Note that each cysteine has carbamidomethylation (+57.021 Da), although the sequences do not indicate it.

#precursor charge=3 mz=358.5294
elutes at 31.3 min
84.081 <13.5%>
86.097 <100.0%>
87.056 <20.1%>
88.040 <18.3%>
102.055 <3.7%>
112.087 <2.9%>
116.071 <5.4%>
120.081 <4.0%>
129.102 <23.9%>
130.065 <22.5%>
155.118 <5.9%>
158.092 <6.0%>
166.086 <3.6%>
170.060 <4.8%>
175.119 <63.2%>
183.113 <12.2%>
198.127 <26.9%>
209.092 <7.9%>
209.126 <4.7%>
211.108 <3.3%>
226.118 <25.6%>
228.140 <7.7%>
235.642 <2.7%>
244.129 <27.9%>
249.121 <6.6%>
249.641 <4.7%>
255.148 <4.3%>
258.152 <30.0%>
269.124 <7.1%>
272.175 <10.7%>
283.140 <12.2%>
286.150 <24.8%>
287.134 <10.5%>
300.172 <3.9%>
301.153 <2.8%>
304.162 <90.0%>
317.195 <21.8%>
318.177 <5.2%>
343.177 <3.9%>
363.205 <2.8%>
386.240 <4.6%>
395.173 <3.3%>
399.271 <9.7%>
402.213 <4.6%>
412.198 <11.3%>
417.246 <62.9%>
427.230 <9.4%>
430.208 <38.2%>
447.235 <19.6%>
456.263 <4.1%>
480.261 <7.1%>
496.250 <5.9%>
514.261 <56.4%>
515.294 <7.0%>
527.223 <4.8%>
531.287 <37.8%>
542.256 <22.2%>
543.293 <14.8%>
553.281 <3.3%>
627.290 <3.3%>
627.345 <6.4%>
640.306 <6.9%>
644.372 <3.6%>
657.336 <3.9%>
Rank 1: DKWINIER
Confidence: 0.99
Formula: C48H76N14O14; Calculated mass: 1072.5665 Da; Intensity explained: 67%; Bonds covered: 6 of 7; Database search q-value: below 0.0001; Taxon: Sordaria macrospora; Observed mass: 1072.566 Da; Residues the ladder does not order: D1-K2
Annotation:
- y1, 175.119
- y2, 304.162
- y3, 417.246
- y3^2, 209.126
- y4, 531.287
- y5, 644.372
- b2, 244.129
- b3, 430.208
- b4, 543.293
- b5, 657.336
- y1-NH3, 158.092
- y2-H2O, 286.150
- y2-NH3, 287.134
- y4-NH3, 514.261
- y5-NH3, 627.345
- b2-H2O, 226.118
- b3-H2O, 412.198
- b5-NH3, 640.306
- a1, 88.040
- a3, 402.213
- a4, 515.294
- int WI-CO, 272.175
- int WI, 300.172
- imm. K-NH3, 84.081
- imm. L/I, 86.097
- imm. N, 87.056
- imm. E, 102.055
- imm. R-NH3, 112.087

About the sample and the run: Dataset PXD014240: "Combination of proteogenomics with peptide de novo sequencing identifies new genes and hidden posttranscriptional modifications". The material is from Sordaria macrospora. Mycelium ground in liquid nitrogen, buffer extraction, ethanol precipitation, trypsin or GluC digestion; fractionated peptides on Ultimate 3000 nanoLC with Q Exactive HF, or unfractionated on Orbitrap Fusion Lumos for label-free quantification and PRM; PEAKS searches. Sample details: strain: R19027 (wild type); genotype: wild type; genome: PRJNA391581; material: mycelium; time: 7 days; medium: BMM liquid medium; method: trypsin digestion, pH 8. The proteins had been digested by trypsin.